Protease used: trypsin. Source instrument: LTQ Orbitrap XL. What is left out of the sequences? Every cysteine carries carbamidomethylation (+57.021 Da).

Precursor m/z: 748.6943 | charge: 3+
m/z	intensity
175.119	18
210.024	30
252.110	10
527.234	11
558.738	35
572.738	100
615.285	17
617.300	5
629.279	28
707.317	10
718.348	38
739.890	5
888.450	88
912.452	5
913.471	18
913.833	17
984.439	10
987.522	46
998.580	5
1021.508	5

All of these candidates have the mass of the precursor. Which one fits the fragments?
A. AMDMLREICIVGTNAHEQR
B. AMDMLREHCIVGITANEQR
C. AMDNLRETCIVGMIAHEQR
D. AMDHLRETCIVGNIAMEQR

B fits best. Looking at matched b and y ions, we get 4 for A, 8 for B, 2 for C and 2 for D.

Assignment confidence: confident, 99%
Annotation:
  175.119 y1
  572.738 b9++
  617.300 y5
  629.279 b10++
  888.450 y8
  984.439 b8
  987.522 y9
  1021.508 y17++